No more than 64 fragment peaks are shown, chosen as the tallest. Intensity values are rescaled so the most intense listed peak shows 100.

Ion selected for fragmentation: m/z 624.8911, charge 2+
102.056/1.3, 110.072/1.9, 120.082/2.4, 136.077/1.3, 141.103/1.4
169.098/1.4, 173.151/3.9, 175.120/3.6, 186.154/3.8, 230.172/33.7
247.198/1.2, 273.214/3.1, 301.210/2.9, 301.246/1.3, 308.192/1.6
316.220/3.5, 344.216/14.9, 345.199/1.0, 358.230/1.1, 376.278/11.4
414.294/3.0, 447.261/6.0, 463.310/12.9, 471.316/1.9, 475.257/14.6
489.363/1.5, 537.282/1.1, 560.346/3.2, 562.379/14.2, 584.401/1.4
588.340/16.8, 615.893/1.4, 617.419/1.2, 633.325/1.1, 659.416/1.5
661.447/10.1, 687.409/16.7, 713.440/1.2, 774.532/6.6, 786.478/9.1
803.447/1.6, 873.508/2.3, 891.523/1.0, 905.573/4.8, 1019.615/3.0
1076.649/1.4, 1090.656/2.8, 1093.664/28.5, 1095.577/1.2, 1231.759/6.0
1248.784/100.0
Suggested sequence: (tmt)-NMLVVSK(tmt) (very high)
PTMs: a TMT 6/10/11-plex tag on the N-terminus and a TMT 6/10/11-plex tag on K7; Molecular formula: C50[13C]8H103N11[15N]2O14S; Monoisotopic mass: 1247.7677 Da; Error: -0.1 ppm; Bonds covered: 6 of 6; Protein: C4-dicarboxylate ABC transporter substrate-binding protein (H16_A1508, Q0KBI1); Position in protein: 229-235; Organism: Cupriavidus necator; Order not shown by the fragments: none
Peaks accounted for: 230.172 [cleaved tag]; 316.220 [a1+]; 344.216 [b1+]; 376.278 [y1+]; 447.261 [a2+]; 463.310 [y2+]; 475.257 [b2+]; 560.346 [a3+]; 562.379 [y3+]; 588.340 [b3+]; 615.893 [prec-H2O++]; 659.416 [a4+]; 661.447 [y4+]; 687.409 [b4+]; 774.532 [y5+]; 786.478 [b5+]; 873.508 [b6+]; 905.573 [y6+]; 1248.784 [prec+]

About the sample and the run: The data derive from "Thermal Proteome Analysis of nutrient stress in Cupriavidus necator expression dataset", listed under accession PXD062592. Sample: Cupriavidus necator H16. The sample: strain: H16; material: cells. The enzyme used for digestion was trypsin. The instrument in this experiment was Q Exactive. Where isotope peaks gave a fragment's charge, it was converted to its singly charged m/z.